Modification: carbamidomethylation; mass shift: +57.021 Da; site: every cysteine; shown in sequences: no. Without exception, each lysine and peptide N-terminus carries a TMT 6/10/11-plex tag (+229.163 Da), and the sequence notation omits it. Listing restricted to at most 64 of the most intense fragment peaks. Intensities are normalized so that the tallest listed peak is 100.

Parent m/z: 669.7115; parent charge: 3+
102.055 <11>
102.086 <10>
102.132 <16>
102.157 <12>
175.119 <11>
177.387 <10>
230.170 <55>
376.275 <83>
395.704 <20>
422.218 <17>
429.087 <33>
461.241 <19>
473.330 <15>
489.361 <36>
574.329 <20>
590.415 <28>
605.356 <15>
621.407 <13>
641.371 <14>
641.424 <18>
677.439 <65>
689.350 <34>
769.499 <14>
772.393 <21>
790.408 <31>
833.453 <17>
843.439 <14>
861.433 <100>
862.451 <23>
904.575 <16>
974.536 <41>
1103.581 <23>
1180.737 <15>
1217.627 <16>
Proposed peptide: ACIDTALENLSTLK
Estimated confidence: 99%
PTMs: only the fixed ones
Chemical formula: C81[13C]8H153N19[15N]2O28S
Calculated mass: 2006.1124 Da
Intensity explained: 65%
Protein match: Fatty acid synthase (Fasn, P12785)
Species: Rattus norvegicus
Neutral mass: 2006.113 Da
Ions assigned: 376.275 = y1, 489.361 = y2, 590.415 = y3, 677.439 = y4, 904.575 = y6, 461.241 = b2, 574.329 = b3, 689.350 = b4, 790.408 = b5, 861.433 = b6, 974.536 = b7, 1103.581 = b8, 1217.627 = b9, 772.393 = b5-H2O, 843.439 = b6-H2O, 833.453 = a6, 102.055 = Imm-E

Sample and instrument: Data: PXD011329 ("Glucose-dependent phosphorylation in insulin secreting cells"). The sample derives from Rattus norvegicus. Sample details: strain: INS-1E; material: cell lysate; medium: Krebs-Ringer bicarbonate HEPES buffer; multiplexed conditions: high glucose 16.7 mM and low glucose 2.5 mM at 5, 30 and 60 min. Digestion of the proteins employed trypsin. The instrument was LTQ Orbitrap Elite.